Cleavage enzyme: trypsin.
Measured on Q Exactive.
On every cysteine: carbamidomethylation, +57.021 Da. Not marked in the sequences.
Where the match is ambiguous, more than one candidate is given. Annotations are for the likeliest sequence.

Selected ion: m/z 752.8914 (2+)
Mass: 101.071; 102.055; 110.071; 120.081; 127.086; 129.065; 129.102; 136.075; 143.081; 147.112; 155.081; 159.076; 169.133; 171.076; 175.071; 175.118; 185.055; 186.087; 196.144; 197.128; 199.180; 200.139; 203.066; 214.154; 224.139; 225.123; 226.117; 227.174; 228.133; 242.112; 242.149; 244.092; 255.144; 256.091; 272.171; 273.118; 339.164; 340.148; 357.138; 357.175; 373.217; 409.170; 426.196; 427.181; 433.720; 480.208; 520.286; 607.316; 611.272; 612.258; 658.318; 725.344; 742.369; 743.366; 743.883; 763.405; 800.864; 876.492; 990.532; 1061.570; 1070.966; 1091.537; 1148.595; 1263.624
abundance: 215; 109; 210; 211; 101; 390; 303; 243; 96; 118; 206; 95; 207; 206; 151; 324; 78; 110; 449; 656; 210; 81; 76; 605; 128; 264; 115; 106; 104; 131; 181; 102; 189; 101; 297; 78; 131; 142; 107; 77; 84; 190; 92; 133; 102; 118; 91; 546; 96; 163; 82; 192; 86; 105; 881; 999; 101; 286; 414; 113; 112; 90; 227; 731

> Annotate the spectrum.
763.405 y7, 743.883 parent-H2O^2, 1263.624 y12, 214.154 a2, 607.316 y5, 990.532 y9, 175.118 y1, 272.171 y2, 876.492 y8, 225.123 b2-NH3, 1148.595 y11, 101.071 a1, 120.081 imm(F), 725.344 b7-NH3, 255.144 y2-NH3, 242.149 b2, 612.258 b6-NH3, 175.071 int. DS-CO, 340.148 b3-NH3, 427.181 b4-NH3, 339.164 b3-H2O, 224.139 b2-H2O, 1061.570 y10, 186.087 int. AN, 228.133 int. NI, 611.272 b6-H2O, 159.076 int. SA, 426.196 b4-H2O, 520.286 y4, 742.369 b7, 373.217 y3, 200.139 int. NI-CO, 185.055 int. DS-H2O, 273.118 int. SAN, 357.175 b3, 203.066 int. DS

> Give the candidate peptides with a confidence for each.
QIDSANIGVSFTPR
Estimated probability: 99%
Competing matches: none found

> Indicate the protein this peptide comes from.
Bm6990 (Bm6990, A0A1U7F3R9), residues 1544 to 1557 (not unique: other genes encoding it, 1).